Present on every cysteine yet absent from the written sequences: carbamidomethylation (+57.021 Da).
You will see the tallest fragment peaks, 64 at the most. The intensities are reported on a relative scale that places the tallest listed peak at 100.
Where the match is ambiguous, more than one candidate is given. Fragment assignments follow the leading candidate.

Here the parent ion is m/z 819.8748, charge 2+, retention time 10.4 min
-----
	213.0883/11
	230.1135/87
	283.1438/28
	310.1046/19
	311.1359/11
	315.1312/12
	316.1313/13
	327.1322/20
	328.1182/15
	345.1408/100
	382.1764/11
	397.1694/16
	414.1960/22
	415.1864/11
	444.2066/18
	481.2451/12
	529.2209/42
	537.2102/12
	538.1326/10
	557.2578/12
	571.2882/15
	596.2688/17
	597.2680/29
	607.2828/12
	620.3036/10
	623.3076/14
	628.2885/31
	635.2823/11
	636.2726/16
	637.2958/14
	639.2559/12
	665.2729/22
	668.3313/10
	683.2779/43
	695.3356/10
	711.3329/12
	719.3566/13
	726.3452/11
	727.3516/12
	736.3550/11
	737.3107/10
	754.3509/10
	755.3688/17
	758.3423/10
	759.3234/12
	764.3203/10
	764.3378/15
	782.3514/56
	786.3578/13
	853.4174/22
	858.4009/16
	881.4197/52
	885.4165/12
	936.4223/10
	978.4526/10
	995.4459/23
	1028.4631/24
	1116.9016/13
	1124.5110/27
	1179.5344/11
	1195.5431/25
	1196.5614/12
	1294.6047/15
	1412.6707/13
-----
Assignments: 213.0883 (y2-NH3) | 230.1135 (y2) | 283.1438 (a2) | 311.1359 (b2) | 315.1312 (NEA internal) | 327.1322 (y3-H2O) | 328.1182 (y3-NH3) | 345.1408 (y3) | 382.1764 (b3) | 414.1960 (VNEA internal) | 444.2066 (y4) | 665.2729 (b5-H2O) | 683.2779 (b5) | 754.3509 (a6) | 758.3423 (y7) | 764.3378 (b6-H2O) | 782.3514 (b6) | 881.4197 (b7) | 978.4526 (b8-NH3) | 995.4459 (b8) | 1124.5110 (b9) | 1195.5431 (b10) | 1294.6047 (b11)
Possible sequences:
* FYAWDVVNEAVDPN (prob. 0.99)
Bond coverage: 10 of 13
Taxon: Acetivibrio thermocellus
Specificity: one end was not made by the enzyme
Residues the ladder does not order: F1-Y2, W4-D5, P13-N14

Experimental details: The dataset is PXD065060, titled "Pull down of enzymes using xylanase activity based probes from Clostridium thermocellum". Derived from Acetivibrio thermocellus DSM 2360. Conditions of this sample: strain: DSM 2360; material: secretome; medium: MTC medium with cellobiose. The peptides come from proteins digested with trypsin. The data come from timsTOF HT.